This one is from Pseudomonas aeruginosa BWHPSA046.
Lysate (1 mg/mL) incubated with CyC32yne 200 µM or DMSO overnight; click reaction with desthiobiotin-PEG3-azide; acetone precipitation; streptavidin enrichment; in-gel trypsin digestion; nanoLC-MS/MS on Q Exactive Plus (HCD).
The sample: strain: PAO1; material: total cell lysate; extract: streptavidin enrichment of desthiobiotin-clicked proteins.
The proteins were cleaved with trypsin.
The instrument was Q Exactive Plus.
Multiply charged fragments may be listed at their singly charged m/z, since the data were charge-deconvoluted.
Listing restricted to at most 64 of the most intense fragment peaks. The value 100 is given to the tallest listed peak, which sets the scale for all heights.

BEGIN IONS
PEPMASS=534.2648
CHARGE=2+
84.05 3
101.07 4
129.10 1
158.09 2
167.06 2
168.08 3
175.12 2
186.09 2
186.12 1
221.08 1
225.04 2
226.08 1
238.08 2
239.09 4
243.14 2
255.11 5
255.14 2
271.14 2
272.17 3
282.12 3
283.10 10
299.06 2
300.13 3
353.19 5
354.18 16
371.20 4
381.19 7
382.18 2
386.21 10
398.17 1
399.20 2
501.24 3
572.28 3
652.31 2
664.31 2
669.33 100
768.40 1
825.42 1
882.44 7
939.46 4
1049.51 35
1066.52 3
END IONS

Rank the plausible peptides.
QGGGVPADNPR, 99%

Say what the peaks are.
imm. Q-NH3 = 84.05, a1 = 101.07, a2 = 158.09, b2-H2O = 168.08, y1 = 175.12, b2 = 186.09, b3-NH3 = 226.08, y2-NH3 = 255.14, internal GGGV = 271.14, y2 = 272.17, b4-H2O = 282.12, b4-NH3 = 283.10, b4 = 300.13, a5 = 371.20, b5-H2O = 381.19, y3 = 386.21, internal PADN = 398.17, b5 = 399.20, y4 = 501.24, y5 = 572.28, y6-NH3 = 652.31, b8-H2O = 664.31, y6 = 669.33, y7 = 768.40, y8 = 825.42, y9 = 882.44, y10 = 939.46

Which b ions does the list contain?
b2, b4 and b5.

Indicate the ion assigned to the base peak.
Ion: y6. m/z: 669.33. Corresponds to the last 6 residues (PADNPR), charge 1+.

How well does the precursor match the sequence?
From the calculated m/z, 534.2651, an error of -0.5 ppm follows.